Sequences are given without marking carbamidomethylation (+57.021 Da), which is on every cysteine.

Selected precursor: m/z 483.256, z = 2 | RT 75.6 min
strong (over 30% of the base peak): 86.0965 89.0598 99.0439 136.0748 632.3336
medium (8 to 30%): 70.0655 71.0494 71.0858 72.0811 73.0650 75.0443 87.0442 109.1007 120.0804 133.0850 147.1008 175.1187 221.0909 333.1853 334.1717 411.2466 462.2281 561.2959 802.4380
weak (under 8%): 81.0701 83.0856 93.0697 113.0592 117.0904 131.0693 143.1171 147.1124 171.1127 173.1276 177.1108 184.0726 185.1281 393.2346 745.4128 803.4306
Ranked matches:
* YGLAVEGTR, firm, 99%
Mods: none
Chemical formula: C42H68N12O14
Calculated monoisotopic mass: 964.4978 Da
Share of listed intensity explained: 53%
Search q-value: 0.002
Marked peaks:
- imm V, 72.0811
- imm L/I, 86.0965
- imm Y, 136.0748
- internal GL-CO, 143.1171
- internal GL, 171.1127
- y1, 175.1187
- internal LA, 185.1281
- b2, 221.0909
- y3, 333.1853
- b3, 334.1717
- y4, 462.2281
- y5, 561.2959
- y6, 632.3336
- y7, 745.4128
- y8, 802.4380

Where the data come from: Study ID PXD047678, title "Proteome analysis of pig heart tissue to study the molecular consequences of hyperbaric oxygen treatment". Material from Sus scrofa domesticus was analysed. Proteolysis was carried out with trypsin. Instrument: Q Exactive, HCD.